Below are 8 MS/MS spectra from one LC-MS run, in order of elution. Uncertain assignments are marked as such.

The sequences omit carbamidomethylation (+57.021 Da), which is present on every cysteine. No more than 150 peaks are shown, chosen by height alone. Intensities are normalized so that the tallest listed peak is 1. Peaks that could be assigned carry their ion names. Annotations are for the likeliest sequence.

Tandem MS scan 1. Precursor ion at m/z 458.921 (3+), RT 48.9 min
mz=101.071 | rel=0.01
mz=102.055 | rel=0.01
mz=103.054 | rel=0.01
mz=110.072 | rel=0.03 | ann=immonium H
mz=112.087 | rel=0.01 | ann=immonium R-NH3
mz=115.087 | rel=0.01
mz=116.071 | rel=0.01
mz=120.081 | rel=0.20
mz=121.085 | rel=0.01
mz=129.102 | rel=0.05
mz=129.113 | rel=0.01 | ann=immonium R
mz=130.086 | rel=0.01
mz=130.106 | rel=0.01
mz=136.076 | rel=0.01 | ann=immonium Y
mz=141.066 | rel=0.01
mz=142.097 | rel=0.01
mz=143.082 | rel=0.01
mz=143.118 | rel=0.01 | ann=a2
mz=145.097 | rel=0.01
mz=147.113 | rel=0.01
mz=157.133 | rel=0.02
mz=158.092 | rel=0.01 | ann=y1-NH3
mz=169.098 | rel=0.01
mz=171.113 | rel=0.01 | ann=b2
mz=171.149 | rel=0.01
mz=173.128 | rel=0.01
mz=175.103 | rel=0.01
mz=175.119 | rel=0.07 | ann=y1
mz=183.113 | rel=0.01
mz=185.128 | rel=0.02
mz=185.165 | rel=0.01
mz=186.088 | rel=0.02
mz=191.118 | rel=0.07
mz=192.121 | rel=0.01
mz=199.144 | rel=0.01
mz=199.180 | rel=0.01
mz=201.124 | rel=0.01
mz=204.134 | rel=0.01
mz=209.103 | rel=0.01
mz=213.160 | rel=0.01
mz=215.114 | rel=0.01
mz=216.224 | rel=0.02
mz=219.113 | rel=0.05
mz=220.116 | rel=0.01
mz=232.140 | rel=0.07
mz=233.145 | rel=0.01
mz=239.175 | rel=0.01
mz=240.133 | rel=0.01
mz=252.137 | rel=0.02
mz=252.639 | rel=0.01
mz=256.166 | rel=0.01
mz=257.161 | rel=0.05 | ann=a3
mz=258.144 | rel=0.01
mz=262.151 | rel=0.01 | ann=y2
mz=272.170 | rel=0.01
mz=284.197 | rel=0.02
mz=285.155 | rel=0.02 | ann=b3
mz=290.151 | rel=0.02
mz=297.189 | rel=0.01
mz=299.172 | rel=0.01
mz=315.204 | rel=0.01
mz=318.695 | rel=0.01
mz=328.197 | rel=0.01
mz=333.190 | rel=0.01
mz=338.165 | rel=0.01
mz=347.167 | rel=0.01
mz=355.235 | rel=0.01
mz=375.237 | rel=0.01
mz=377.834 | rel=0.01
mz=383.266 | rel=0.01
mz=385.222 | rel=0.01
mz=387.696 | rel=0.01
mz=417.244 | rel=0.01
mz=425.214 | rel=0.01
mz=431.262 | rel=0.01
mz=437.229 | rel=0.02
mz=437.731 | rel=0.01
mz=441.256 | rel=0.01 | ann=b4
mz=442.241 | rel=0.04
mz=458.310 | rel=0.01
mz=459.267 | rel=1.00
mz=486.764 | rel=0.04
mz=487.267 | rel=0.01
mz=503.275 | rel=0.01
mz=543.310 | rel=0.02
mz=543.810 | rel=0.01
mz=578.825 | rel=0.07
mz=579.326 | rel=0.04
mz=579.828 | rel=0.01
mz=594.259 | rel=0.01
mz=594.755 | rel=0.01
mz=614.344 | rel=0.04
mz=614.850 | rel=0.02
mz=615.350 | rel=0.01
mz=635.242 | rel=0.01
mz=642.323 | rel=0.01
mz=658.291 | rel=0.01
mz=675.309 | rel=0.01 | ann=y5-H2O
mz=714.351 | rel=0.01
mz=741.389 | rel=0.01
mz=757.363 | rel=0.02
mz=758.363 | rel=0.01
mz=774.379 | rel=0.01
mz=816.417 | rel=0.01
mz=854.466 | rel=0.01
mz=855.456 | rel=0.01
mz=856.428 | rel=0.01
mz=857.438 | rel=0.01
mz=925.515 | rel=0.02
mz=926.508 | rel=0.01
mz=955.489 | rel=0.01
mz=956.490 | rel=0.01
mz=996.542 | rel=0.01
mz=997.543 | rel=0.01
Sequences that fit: {"IGNRKLYHMSR": 0.30}

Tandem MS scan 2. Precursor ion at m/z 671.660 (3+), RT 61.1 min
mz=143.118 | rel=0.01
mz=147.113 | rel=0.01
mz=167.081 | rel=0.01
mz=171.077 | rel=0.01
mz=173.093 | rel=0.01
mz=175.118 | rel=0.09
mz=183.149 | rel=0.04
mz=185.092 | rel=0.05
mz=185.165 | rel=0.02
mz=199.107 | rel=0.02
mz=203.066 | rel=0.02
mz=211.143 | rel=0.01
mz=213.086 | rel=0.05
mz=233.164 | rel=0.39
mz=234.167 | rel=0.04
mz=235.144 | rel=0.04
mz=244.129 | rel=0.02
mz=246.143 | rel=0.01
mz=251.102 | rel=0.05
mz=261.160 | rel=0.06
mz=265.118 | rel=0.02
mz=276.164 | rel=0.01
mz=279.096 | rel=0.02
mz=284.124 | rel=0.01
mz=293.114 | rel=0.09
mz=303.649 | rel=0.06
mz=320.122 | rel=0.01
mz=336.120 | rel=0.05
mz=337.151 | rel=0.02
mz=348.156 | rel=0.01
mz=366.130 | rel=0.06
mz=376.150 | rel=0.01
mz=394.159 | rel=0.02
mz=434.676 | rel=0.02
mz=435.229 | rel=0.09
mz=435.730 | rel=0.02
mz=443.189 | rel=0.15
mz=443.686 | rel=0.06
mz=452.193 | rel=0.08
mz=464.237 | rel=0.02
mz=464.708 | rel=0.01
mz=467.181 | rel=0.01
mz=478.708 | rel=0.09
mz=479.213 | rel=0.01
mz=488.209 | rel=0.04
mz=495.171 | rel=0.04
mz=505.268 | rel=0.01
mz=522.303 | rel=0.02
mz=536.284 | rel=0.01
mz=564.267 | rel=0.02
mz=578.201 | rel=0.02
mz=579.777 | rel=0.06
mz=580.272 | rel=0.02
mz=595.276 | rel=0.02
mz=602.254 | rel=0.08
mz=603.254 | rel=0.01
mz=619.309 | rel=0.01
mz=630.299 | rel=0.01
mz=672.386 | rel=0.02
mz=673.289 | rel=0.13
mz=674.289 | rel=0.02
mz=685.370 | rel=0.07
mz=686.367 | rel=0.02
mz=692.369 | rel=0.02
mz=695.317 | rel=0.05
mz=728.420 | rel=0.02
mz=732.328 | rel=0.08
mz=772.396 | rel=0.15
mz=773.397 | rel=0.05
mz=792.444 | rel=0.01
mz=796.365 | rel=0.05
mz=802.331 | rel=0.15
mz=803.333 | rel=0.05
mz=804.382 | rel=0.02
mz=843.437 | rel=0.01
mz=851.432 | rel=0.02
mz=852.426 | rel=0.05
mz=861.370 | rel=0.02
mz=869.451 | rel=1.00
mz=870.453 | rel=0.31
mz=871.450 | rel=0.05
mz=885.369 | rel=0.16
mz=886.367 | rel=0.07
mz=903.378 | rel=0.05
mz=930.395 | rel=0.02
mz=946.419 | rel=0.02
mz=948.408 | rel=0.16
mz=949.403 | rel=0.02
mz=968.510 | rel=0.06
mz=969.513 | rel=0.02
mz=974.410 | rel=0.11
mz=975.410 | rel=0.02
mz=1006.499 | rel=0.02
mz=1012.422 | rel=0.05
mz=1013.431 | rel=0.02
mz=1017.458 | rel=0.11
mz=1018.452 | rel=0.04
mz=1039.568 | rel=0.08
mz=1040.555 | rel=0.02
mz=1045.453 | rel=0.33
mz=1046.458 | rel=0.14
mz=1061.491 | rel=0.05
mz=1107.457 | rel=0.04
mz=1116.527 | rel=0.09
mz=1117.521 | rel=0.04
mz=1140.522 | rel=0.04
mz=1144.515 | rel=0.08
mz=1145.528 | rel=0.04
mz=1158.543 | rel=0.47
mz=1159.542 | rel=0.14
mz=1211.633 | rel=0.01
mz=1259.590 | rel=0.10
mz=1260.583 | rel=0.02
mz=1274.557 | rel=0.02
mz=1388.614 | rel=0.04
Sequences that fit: not identified
Seems to contain ions of: FISDYETPISEHMTSEK/3 at m/z 671.98, with y1 147.113, b2 261.160, y4 464.237, y5 595.276, y8 948.408, y9 1061.491, y10 1158.543, y11 1259.590

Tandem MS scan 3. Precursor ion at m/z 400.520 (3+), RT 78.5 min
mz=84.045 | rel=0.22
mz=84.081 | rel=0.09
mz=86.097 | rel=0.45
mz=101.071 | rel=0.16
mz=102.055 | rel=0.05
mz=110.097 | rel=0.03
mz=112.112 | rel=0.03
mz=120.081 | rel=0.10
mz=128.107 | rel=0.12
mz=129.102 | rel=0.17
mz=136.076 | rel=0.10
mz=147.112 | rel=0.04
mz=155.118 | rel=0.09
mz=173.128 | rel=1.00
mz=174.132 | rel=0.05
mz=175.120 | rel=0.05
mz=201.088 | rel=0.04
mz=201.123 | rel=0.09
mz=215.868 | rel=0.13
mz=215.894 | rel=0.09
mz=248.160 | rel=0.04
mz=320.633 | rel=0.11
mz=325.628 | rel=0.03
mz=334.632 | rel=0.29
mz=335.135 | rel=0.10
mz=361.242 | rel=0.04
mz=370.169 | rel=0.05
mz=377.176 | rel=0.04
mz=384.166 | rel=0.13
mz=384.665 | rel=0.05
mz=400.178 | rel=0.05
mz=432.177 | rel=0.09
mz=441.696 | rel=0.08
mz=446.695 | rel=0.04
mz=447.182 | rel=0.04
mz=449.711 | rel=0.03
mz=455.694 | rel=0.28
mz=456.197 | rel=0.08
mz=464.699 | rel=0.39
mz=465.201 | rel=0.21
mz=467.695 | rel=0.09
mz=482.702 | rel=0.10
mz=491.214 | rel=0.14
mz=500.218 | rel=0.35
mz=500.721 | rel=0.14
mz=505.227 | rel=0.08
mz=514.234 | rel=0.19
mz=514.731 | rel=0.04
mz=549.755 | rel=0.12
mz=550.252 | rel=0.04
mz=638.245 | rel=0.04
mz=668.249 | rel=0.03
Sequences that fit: unknown

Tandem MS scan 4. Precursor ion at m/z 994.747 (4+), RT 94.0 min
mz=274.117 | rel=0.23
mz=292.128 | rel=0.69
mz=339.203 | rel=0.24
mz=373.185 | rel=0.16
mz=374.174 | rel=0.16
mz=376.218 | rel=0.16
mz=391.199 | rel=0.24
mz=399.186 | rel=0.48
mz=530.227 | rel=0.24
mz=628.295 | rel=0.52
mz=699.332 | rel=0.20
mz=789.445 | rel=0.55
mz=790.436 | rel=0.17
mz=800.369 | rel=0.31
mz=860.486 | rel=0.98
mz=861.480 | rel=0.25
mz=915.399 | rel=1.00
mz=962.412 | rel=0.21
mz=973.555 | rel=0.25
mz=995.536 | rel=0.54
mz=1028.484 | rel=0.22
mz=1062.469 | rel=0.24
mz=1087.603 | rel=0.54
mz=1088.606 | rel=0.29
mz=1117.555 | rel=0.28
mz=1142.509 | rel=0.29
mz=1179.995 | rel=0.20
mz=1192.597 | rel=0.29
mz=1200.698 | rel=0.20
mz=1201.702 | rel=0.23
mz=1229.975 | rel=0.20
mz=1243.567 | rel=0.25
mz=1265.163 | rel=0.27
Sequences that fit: unassigned

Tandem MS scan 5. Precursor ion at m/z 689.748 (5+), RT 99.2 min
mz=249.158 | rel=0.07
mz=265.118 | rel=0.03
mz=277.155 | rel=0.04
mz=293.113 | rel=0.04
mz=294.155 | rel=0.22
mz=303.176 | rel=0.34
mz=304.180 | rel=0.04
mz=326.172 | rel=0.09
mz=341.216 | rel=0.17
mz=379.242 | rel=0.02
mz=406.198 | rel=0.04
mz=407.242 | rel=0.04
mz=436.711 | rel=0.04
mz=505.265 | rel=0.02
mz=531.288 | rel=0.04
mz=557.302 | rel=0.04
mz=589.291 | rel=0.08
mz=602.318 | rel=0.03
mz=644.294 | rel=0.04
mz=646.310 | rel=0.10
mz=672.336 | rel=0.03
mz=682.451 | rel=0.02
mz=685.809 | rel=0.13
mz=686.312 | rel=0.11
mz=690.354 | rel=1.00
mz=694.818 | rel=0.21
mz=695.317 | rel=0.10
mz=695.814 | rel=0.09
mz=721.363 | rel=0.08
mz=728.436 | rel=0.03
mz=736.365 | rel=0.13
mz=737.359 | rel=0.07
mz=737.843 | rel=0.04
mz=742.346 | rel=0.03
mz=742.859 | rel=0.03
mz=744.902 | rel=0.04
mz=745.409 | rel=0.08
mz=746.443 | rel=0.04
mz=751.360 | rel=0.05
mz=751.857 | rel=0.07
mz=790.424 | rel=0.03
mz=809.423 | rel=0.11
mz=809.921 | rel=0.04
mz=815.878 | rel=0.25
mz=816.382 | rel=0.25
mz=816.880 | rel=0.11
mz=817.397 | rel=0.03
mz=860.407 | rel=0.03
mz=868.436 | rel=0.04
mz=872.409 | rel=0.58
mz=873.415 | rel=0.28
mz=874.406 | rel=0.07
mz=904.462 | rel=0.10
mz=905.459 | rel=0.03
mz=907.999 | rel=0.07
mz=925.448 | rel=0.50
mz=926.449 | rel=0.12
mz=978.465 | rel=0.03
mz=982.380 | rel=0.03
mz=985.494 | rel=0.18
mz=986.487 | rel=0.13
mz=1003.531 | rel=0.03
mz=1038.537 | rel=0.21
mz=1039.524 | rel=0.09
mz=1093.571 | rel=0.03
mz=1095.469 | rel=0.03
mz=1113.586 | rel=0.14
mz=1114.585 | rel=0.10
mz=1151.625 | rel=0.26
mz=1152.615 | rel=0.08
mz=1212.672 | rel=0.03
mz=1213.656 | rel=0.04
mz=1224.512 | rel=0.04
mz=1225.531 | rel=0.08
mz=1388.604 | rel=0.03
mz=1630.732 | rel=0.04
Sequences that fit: not identified
Seems to contain ions of: VGHIGMYRDEETLEPVEYLVKLPEDIDQR/5 at m/z 689.55, with b3 294.155, y2 303.176, b4 407.242, y4 531.288, y7 872.409, y8 985.494, y9 1113.586

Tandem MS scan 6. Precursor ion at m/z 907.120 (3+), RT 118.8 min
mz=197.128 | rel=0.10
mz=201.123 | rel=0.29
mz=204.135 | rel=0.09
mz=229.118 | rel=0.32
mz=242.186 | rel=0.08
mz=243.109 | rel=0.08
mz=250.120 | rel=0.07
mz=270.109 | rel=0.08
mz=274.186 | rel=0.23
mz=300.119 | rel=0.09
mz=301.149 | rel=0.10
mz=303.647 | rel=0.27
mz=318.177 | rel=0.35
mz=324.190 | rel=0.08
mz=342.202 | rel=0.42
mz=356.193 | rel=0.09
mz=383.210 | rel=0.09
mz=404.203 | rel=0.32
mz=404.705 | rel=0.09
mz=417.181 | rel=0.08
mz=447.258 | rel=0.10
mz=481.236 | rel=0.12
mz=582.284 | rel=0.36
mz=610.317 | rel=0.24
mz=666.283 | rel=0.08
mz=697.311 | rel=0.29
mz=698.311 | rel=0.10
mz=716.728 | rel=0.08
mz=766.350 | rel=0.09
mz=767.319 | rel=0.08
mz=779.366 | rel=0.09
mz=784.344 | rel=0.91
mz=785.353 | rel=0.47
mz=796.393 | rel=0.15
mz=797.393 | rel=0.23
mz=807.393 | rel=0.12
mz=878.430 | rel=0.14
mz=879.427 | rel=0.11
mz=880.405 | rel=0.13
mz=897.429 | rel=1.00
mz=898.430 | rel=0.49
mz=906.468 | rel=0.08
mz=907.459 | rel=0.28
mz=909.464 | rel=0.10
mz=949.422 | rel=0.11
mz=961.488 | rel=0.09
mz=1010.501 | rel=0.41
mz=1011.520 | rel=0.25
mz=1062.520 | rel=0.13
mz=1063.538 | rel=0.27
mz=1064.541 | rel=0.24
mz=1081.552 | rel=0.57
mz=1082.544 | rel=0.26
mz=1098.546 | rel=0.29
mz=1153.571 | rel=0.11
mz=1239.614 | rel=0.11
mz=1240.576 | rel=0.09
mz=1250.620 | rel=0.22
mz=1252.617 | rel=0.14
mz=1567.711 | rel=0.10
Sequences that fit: no peptide assigned

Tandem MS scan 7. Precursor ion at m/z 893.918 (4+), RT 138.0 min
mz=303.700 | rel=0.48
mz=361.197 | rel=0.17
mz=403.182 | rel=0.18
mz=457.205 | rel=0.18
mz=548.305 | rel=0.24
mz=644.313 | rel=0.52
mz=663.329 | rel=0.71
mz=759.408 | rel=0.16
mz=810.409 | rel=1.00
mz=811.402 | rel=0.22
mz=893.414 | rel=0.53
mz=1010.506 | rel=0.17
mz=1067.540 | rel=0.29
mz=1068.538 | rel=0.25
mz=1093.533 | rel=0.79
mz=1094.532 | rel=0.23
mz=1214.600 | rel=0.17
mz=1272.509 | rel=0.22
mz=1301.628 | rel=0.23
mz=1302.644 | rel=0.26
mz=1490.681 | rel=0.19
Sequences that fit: no peptide assigned
Seems to contain ions of: AAANESYGYTEDPIVSSDIVGMSFGSLFDATQTK/4 at m/z 893.67, with b5 457.205, y5 548.305, y6 663.329, y10 1067.540, y11 1214.600, b12 1272.509

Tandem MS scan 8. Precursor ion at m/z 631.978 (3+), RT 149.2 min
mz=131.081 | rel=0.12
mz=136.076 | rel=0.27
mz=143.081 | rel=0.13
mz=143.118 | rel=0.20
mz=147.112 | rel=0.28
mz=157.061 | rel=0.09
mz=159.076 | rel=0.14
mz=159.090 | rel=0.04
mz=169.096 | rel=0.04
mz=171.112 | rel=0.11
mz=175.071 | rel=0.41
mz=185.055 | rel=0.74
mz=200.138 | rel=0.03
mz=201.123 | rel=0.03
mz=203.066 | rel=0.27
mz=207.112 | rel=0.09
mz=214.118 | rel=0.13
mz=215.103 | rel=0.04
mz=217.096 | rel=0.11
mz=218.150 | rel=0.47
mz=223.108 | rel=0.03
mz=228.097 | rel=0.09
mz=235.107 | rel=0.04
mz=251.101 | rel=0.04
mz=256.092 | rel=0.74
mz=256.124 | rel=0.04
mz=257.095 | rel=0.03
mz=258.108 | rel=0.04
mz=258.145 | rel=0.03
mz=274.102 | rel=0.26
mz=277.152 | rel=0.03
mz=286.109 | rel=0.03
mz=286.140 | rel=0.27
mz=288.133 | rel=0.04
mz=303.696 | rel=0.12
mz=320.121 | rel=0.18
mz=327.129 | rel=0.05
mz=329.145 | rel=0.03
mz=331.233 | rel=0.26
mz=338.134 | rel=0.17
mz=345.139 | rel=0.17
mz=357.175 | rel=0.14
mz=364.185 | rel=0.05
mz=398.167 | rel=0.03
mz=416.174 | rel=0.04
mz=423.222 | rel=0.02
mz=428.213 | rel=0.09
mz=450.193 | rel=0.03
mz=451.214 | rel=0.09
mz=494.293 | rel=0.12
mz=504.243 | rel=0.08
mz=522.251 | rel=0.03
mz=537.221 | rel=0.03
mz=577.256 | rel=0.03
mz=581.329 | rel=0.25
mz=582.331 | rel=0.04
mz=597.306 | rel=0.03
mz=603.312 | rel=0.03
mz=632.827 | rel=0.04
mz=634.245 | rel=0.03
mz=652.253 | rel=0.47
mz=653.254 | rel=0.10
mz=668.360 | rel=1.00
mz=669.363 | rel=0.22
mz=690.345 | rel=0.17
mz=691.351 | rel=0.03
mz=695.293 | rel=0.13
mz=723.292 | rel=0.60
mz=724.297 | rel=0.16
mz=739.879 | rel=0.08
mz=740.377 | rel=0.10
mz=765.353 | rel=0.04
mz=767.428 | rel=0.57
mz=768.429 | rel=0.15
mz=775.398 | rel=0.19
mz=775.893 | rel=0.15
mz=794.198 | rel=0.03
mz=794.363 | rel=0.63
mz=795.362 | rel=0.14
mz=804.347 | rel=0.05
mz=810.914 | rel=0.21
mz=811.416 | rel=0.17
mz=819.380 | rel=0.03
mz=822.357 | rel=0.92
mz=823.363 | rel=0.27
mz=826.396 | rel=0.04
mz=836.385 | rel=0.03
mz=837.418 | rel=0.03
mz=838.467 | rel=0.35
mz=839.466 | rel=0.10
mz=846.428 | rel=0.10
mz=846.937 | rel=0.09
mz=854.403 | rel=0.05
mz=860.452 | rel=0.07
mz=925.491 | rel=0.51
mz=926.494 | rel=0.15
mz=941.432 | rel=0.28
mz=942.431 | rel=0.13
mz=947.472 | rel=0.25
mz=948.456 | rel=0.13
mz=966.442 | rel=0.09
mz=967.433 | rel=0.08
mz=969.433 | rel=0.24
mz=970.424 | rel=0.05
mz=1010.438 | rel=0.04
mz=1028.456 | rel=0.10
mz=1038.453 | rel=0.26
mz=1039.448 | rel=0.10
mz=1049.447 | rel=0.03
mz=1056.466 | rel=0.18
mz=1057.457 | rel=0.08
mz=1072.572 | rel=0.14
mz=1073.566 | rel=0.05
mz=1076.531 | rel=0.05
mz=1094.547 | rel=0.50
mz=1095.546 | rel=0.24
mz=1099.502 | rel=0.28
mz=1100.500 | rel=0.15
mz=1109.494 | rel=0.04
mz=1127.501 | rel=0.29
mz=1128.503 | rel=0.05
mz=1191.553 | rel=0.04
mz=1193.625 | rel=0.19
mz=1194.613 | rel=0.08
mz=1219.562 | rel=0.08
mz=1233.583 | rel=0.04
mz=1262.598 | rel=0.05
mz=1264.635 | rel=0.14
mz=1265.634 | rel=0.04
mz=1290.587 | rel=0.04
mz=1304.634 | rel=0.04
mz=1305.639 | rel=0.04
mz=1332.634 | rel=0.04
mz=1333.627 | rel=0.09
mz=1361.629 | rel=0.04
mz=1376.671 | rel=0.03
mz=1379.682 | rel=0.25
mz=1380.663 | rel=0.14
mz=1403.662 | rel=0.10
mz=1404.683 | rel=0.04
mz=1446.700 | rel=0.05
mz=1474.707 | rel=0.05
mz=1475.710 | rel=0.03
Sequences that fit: no peptide assigned

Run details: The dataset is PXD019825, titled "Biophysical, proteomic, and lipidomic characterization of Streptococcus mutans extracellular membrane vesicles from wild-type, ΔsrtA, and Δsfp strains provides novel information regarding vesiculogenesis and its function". The sample was sourced from Streptococcus mutans serotype C. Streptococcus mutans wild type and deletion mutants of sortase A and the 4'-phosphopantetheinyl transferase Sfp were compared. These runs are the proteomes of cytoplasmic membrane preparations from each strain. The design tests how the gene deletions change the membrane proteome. Sample conditions: material: cytoplasmic membrane; medium: Terleckyj defined medium; genotype: srtA deletion. Digestion enzyme: trypsin. Acquired on Q Exactive HF.